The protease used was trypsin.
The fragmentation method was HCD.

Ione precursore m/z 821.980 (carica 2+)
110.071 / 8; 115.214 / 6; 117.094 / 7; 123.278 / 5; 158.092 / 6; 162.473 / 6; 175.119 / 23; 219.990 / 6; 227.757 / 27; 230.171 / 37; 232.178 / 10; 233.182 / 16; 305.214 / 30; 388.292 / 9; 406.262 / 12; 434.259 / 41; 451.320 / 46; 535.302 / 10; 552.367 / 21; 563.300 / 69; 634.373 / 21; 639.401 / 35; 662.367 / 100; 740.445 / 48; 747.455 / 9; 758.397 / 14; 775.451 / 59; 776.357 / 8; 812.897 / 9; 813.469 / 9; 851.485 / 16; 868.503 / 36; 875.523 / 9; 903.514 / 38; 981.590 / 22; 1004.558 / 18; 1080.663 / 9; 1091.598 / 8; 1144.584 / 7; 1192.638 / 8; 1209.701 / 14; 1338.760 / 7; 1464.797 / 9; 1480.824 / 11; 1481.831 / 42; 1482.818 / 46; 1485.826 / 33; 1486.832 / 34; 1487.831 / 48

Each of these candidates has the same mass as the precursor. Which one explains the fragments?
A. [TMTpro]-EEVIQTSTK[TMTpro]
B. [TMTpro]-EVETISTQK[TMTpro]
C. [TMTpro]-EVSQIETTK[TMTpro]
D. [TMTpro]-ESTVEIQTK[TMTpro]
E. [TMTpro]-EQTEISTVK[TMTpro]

Select A ([TMTpro]-EEVIQTSTK[TMTpro]).

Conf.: very strong
Interpreted peaks: 305.214: intact tag, 406.262: a1, 434.259: b1, 451.320: y1, 535.302: a2, 552.367: y2, 563.300: b2, 634.373: a3, 639.401: y3, 662.367: b3, 740.445: y4, 747.455: a4, 775.451: b4, 813.469: precursor-NH3²⁺, 851.485: y5-NH3, 868.503: y5, 903.514: b5, 981.590: y6, 1004.558: b6, 1080.663: y7, 1091.598: b7, 1192.638: b8, 1209.701: y8